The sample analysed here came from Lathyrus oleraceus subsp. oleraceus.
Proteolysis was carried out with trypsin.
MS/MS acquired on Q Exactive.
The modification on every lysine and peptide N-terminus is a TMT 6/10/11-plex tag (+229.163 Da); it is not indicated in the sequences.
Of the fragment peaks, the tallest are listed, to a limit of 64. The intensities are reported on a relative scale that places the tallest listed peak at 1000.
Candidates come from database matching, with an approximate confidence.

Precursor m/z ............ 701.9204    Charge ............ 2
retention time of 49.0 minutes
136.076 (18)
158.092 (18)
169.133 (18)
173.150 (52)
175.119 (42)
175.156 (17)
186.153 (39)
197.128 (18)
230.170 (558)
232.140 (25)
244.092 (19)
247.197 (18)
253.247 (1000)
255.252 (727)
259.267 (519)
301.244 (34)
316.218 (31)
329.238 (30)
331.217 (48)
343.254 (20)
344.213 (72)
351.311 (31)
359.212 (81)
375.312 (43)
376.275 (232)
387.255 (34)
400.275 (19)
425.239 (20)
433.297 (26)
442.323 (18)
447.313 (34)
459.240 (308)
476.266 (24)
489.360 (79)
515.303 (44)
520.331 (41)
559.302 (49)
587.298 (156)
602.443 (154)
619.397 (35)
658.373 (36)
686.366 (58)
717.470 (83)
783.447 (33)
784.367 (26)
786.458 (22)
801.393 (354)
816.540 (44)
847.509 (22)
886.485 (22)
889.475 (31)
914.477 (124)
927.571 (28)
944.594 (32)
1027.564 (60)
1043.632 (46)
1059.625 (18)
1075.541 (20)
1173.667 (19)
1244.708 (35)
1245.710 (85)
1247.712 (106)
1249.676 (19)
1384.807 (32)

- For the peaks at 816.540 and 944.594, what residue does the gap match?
  A residue mass of 128.059, that of glutamine (Q), matches the observed gap of 128.054.

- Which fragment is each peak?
  y1 +K = 376.28 | y2 +L = 489.36 | y3 +L = 602.44 | y4 +D = 717.47 | y5 +V = 816.54 | y6 +Q = 944.59 | y7 +D = 1059.63 | b1 +N = 344.21 | b2 +D = 459.24 | b3 +Q = 587.30 | b4 +V = 686.37 | b5 +D = 801.39 | b6 +L = 914.48 | b7 +L = 1027.56 | y6-NH3 = 927.57 | b5-NH3 = 784.37 | a1 = 316.22 | a3 = 559.30 | a4 = 658.37 | a6 = 886.49 | tag ion = 230.17

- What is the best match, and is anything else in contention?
  NDQVDLLK
Reliability: confident

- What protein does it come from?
  Single-stranded DNA binding protein Ssb-like OB fold domain-containing protein (KIW84_043703, A0A9D4XED1, Pisum sativum), residues 72 to 79.

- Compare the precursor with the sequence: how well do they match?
  The m/z calculates to 701.9189, so the error is +2.1 ppm.

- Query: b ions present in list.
  b1, b2, b3, b4, b5, b6 and b7.

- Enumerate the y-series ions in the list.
  y1, y2, y3, y4, y5, y6 and y7.